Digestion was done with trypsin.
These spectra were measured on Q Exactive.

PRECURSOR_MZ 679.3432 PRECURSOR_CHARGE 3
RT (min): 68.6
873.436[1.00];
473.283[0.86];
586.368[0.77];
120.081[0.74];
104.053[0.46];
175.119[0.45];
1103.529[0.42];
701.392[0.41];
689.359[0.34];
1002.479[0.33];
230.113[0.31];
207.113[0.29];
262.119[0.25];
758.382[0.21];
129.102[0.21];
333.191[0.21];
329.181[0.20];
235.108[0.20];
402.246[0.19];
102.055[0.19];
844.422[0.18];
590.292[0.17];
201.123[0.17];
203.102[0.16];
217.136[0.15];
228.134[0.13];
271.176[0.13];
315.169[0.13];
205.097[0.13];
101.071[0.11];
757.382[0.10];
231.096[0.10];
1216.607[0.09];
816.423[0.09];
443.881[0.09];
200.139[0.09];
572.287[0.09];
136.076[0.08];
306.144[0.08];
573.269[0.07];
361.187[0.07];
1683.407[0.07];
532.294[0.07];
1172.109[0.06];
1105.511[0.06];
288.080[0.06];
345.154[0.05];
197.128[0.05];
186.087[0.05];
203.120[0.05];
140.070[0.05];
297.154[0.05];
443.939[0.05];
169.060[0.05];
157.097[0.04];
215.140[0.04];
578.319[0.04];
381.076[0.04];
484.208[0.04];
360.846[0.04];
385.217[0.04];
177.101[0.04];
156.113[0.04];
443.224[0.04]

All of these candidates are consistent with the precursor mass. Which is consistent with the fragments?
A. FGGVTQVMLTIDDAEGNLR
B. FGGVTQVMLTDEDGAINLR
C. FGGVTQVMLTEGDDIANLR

Which one? C, FGGVTQVMLTEGDDIANLR.

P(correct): 99%
Identified fragments:
- immonium Q, 101.071
- immonium E, 102.055
- immonium M, 104.053
- immonium F, 120.081
- internal GV-CO, 129.102
- internal GV, 157.097
- y1+, 175.119
- a2+, 177.101
- internal AN, 186.087
- internal LT-H2O, 197.128
- internal QV-CO, 200.139
- internal VT, 201.123
- internal TE-CO, 203.102
- b2+, 205.097
- internal LT, 215.140
- internal QV, 228.134
- internal TQ, 230.113
- internal TE, 231.096
- b3+, 262.119
- y2-NH3+, 271.176
- internal GGVT, 315.169
- internal VTQ, 329.181
- a4+, 333.191
- b4+, 361.187
- y3-NH3+, 385.217
- y3+, 402.246
- y4+, 473.283
- b6-H2O+, 572.287
- b6-NH3+, 573.269
- y5+, 586.368
- b6+, 590.292
- b7+, 689.359
- y6+, 701.392
- y7+, 816.423
- y8+, 873.436
- y9+, 1002.479
- y10+, 1103.529
- y11+, 1216.607